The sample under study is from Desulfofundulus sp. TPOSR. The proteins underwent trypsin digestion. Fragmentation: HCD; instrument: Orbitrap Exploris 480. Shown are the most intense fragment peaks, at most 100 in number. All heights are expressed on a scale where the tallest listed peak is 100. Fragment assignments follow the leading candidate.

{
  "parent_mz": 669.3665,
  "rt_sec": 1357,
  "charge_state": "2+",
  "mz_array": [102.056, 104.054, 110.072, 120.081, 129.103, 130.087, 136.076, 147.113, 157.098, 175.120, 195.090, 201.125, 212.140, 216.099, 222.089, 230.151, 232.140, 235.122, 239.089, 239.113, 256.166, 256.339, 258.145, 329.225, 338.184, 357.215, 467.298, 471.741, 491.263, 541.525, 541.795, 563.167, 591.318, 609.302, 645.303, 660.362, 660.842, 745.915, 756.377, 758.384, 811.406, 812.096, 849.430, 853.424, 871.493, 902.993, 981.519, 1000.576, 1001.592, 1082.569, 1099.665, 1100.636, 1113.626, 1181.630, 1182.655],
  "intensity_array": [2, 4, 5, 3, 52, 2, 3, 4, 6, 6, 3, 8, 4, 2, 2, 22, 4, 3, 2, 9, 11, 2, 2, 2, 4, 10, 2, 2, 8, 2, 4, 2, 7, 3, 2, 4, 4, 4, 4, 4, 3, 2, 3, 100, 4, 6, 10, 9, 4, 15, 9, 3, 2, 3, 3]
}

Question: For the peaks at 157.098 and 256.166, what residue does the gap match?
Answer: Delta = 99.068; match: valine (V) (residue mass 99.068).

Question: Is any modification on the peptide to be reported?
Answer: None to report.

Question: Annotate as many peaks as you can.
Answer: 102.06 [imm. E]; 120.08 [imm. F]; 129.10 [a2]; 157.10 [b2]; 175.12 [y1]; 201.13 [int VT]; 212.14 [int TK-H2O]; 230.15 [int TK]; 232.14 [y2]; 256.17 [b3]; 357.22 [b4]; 467.30 [b5-H2O]; 491.26 [y8^2+]; 591.32 [y10^2+]; 609.30 [y5]; 660.36 [precursor-H2O^2+]; 756.38 [y6]; 853.42 [y7]; 981.52 [y8]; 1082.57 [y9]; 1181.63 [y10]

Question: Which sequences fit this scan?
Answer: {"GVVTKPFTFEGR": "near certain"}

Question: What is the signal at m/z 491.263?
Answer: Assignment for m/z 491.263: y8^2+, i.e. the last 8 residues (KPFTFEGR), charge 2+.

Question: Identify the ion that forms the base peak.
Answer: Assignment for m/z 853.424: y7, i.e. the last 7 residues (PFTFEGR), charge 1+.